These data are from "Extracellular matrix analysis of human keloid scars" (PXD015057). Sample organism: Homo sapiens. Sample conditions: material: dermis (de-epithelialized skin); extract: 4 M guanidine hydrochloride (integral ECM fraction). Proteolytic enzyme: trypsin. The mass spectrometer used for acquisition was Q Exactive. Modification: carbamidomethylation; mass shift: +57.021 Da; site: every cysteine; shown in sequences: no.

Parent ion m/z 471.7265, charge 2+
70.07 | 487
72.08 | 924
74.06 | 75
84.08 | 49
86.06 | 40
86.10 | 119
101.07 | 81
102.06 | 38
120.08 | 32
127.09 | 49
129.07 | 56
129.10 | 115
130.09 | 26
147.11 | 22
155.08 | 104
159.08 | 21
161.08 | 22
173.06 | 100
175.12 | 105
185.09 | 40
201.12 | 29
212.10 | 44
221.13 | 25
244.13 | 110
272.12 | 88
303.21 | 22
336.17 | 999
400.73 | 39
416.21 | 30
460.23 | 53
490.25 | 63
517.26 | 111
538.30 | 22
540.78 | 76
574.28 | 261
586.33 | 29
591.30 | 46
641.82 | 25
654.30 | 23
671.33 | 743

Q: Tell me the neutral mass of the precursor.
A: 941.438 Da; that is (m/z − 1.00728) times 2.

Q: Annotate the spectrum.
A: [(175.12, "y1 +R"), (460.23, "y4 +PGM"), (517.26, "y5 +G"), (574.28, "y6 +G"), (671.33, "y7 +P"), (336.17, "y7++"), (173.06, "b2 +DG"), (272.12, "b3 +V"), (654.30, "y7-NH3"), (244.13, "a3"), (127.09, "internal PG-CO"), (155.08, "internal PG"), (212.10, "internal PGG"), (70.07, "immonium P"), (72.08, "immonium V")]

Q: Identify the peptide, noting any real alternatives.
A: DGVPGGPGMR
Confidence: very strong, 99%

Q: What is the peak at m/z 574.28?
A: The peak at m/z 574.28 is y6: the last 6 residues (GGPGMR), charge 1+.

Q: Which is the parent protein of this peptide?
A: Collagen alpha-1(III) chain (COL3A1, P02461), residues 527 to 536.